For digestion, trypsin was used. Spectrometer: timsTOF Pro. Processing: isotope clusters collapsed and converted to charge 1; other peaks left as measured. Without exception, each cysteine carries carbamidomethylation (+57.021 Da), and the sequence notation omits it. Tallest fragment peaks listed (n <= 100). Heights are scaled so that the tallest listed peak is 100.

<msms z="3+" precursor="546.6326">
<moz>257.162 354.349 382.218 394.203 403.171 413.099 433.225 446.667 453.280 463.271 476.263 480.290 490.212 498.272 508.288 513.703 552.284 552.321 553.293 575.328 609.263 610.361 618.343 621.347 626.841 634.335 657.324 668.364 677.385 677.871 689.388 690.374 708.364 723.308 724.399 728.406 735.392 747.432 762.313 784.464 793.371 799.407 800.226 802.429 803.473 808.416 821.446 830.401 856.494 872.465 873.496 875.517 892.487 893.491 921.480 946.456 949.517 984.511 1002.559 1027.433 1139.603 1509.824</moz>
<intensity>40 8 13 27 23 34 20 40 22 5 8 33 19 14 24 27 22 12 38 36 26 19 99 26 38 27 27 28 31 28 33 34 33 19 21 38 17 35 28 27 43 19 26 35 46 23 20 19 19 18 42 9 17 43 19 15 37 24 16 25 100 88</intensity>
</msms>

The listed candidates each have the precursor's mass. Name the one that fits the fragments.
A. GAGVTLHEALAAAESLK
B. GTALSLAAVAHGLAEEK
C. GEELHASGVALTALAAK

Option A: GAGVTLHEALAAAESLK. Ion types: b and y; matched: 10 for A, 1 for B and 0 for C.

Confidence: near certain
Explained peaks:
476.263,y(4)
618.343,y(6)
626.841,y(12)^2
668.364,y(13)-H2O^2
677.385,y(13)^2
689.388,y(7)
784.464,y(8)-H2O
856.494,y(9)-NH3
873.496,y(9)
949.517,b(10)
1002.559,y(10)
1139.603,y(11)
1509.824,y(15)